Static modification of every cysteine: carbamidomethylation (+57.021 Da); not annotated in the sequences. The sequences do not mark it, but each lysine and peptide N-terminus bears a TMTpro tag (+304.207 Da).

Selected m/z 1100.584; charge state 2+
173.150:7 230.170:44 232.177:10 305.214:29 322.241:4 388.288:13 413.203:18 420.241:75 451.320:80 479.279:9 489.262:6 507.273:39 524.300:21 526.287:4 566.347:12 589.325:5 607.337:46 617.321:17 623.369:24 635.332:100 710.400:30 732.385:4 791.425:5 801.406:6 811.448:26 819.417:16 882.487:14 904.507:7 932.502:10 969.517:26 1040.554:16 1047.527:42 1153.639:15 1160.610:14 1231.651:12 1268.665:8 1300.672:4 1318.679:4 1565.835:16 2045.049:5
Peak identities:
b3: 635.33
y1: 451.32
b1: 420.24
a3: 607.34
b7: 1047.53
b2: 507.27
y4: 710.40
whole tag: 305.21
y7: 969.52
y5: 811.45
y3: 623.37
PSLD internal: 413.20
b3-H2O: 617.32
y8: 1040.55
y13: 1565.84
b5: 819.42
y9: 1153.64
y6: 882.49
b8: 1160.61
y2: 566.35
b9: 1231.65
b6: 932.50
a2: 479.28
y10: 1268.67
a6: 904.51
b2-H2O: 489.26
b5-H2O: 801.41
a5: 791.43
b4: 732.39
PSLDL internal: 526.29
b10: 1318.68
b10-H2O: 1300.67
Leading candidate: DSQPSLDLASATSGDK
Probability correct: 0.99
Molecular formula: C80[13C]14H156N20[15N]4O35; Theoretical neutral mass: 2199.1516 Da; Matched intensity: 87%; Protein match: WD repeat-containing protein 44 (WDR44, Q5JSH3); Precursor neutral mass: 2199.153 Da; Order taken from the database: none

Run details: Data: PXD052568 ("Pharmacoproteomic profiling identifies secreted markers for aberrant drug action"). Sample source (organism): Homo sapiens. Sample conditions: strain: HepaRG. Proteolytic enzyme: trypsin.